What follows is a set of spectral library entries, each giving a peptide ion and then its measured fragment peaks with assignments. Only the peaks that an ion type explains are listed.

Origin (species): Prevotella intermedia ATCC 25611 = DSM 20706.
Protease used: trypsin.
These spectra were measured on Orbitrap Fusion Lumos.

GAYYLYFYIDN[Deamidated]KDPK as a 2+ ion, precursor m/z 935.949
(129.102, 14%) y1-H2O
(136.076, 100%) immonium Y
(147.113, 10%) y1
(226.155, 14%) y2-H2O
(244.129, 5%) internal N[Deamidated]K
(244.166, 88%) y2
(249.160, 14%) internal YL-CO
(277.155, 16%) internal YL
(283.144, 9%) internal YF-CO
(292.129, 75%) b3
(299.139, 15%) internal YY-CO
(311.139, 18%) internal YF
(327.134, 14%) internal YY
(359.156, 11%) internal DN[Deamidated]K
(359.193, 5%) y3
(424.224, 8%) internal LYF
(427.198, 25%) a4
(440.218, 10%) internal YYL
(455.193, 23%) b4
(472.241, 4%) internal IDN[Deamidated]K
(474.184, 14%) internal DN[Deamidated]KD
(487.288, 14%) y4
(507.210, 5%) internal YIDN[Deamidated]
(540.282, 17%) a5
(568.278, 14%) b5
(602.315, 14%) y5
(703.345, 4%) a6
(717.342, 14%) y6
(731.341, 6%) b6
(830.426, 12%) y7
(878.409, 4%) b7
(993.489, 23%) y8
(1140.557, 26%) y9
(1303.620, 31%) y10
(1416.705, 14%) y11
(1579.763, 4%) y12
(1627.729, 7%) b13
Match probability: 99%

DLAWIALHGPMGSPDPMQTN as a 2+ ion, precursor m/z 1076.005
(133.061, 57%) y1
(159.092, 74%) immonium W
(201.106, 40%) internal PM-CO
(201.124, 37%) a2
(212.103, 28%) internal QT-H2O
(213.087, 47%) internal PD
(217.082, 20%) y2-NH3
(229.101, 40%) internal PM
(229.118, 45%) b2
(230.114, 19%) internal QT
(234.109, 49%) y2
(258.124, 19%) internal AW
(260.107, 20%) internal MQ
(300.156, 70%) b3
(310.140, 16%) internal PDP
(344.157, 49%) y3-H2O
(345.140, 20%) y3-NH3
(357.160, 100%) internal PMQ
(362.168, 41%) y3
(441.181, 20%) internal PDPM
(458.207, 31%) internal PMQT
(458.242, 18%) a4
(486.236, 54%) b4
(569.239, 25%) internal PDPMQ
(572.250, 24%) y5-H2O
(573.236, 32%) y5-NH3
(585.235, 15%) internal PMGSPD
(590.262, 82%) y5
(599.320, 21%) b5
(670.292, 15%) internal PDPMQT
(670.358, 70%) b6
(783.443, 19%) b7
(785.317, 15%) y7-NH3
(802.341, 39%) y7
(892.507, 17%) a8
(920.500, 57%) b8
(977.522, 48%) b9
(1205.614, 33%) b11
(1262.630, 26%) b12
(1321.671, 18%) a13
(1331.660, 40%) b13-H2O
(1332.656, 46%) b13-H2O 13C
(1349.674, 71%) b13
(1561.749, 74%) b15
Match probability: 99%

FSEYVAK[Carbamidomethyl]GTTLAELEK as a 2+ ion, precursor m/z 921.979
(120.081, 14%) immonium F
(129.102, 18%) y1-H2O
(130.086, 16%) y1-NH3
(136.076, 15%) immonium Y
(147.113, 29%) y1
(207.113, 11%) a2
(217.082, 9%) internal SE
(217.097, 25%) b2-H2O
(235.108, 26%) b2
(258.145, 22%) y2-H2O
(263.139, 10%) internal YV
(276.156, 21%) y2
(293.114, 16%) internal EY
(314.170, 9%) internal LAE
(346.140, 60%) b3-H2O
(364.151, 50%) b3
(380.145, 20%) internal SEY
(389.241, 24%) y3
(463.220, 8%) internal EYVA
(479.216, 13%) internal SEYV
(499.220, 27%) a4
(509.204, 11%) b4-H2O
(518.283, 19%) y4
(527.214, 32%) b4
(573.822, 9%) y10²⁺
(589.320, 19%) y5
(598.290, 11%) a5
(609.341, 9%) y11²⁺
(626.283, 8%) b5
(658.875, 8%) y12²⁺
(702.403, 12%) y6
(740.403, 15%) y13²⁺
(803.450, 13%) y7
(804.923, 11%) y14²⁺
(904.494, 16%) y8
(961.520, 100%) y9
(1146.636, 43%) y10
(1217.674, 83%) y11
(1316.742, 26%) y12
(1325.670, 9%) b12
(1454.720, 13%) b13
Match probability: 90%

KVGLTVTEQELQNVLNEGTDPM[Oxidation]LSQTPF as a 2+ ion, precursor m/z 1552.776
(216.098, 7%) internal SQ
(245.096, 50%) internal PM[Oxidation]
(263.139, 100%) y2
(317.146, 8%) internal SQT
(358.180, 38%) internal PM[Oxidation]L
(360.123, 7%) internal DPM[Oxidation]
(364.187, 26%) y3
(430.230, 9%) internal LSQT
(445.212, 25%) internal PM[Oxidation]LS
(473.208, 11%) internal DPM[Oxidation]L
(474.237, 6%) y4-H2O
(499.325, 8%) b5
(570.398, 9%) a6
(573.271, 30%) internal PM[Oxidation]LSQ
(598.394, 23%) b6
(674.319, 45%) internal PM[Oxidation]LSQT
(699.440, 13%) b7
(828.482, 20%) b8
(872.450, 14%) y8-CH4SO
(918.441, 13%) y8-H2O
(936.450, 50%) y8
(956.542, 22%) b9
(1067.568, 7%) b10-H2O
(1085.584, 36%) b10
(1170.668, 9%) a11
(1198.667, 36%) b11
(1326.727, 41%) b12
(1423.751, 7%) b13-NH3
(1440.770, 25%) b13
(1511.846, 7%) a14
(1521.821, 7%) b14-H2O
(1522.819, 12%) b14-NH3
(1539.837, 51%) b14
(1635.900, 8%) b15-NH3
(1652.921, 30%) b15
(1766.968, 12%) b16
(1896.007, 14%) b17
Match probability: 98%